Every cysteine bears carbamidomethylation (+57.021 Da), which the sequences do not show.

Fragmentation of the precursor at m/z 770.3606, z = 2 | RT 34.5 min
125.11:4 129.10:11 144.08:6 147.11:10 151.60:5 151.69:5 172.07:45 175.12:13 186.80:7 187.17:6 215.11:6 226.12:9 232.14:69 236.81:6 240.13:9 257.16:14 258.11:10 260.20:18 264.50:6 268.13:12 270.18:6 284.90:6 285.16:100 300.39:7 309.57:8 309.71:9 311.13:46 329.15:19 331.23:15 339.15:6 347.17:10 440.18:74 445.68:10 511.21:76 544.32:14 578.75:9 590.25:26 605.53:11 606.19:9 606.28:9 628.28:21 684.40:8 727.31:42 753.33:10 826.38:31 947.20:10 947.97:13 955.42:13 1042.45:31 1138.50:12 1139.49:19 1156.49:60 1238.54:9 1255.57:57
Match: NGLVNSEVHNEDGR
Chance of being right: 0.99
Mods: none
Molecular formula: C61H98N22O25
Monoisotopic mass: 1538.7073 Da
Intensity explained: 54%
Backbone bonds with an ion: 11 of 13
From protein: Transmembrane protein 106B (TMEM106B, Q9NUM4)
Residues: 28-41
Species: Homo sapiens
Stretches of unproven order: N1-G2, N10-E11
Marked peaks: 175.12 y1 +R | 232.14 y2 +G | 347.17 y3 +D | 590.25 y5 +NE | 727.31 y6 +H | 826.38 y7 +V | 955.42 y8 +E | 1042.45 y9 +S | 1156.49 y10 +N | 578.75 y10²⁺ | 1255.57 y11 +V | 628.28 y11²⁺ | 172.07 b2 +NG | 285.16 b3 +L | 215.11 y2-NH3 | 1238.54 y11-NH3 | 268.13 b3-NH3 | 144.08 a2 | 257.16 a3 | 270.18 internal GLV

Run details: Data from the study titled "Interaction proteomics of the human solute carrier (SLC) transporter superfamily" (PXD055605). Organism: Homo sapiens. Sample details: strain: HEK 293 Jump In T-REx; material: cells; genotype: overexpression of strep-HA-tagged SLC15A3; treatment: doxycycline induction; dose: 1 µg/mL doxycycline; time: 24 h induction; medium: high-glucose DMEM with 10% FBS; extract: StrepTactin affinity purification. The protease used was trypsin. Spectra were recorded on Q Exactive using HCD fragmentation.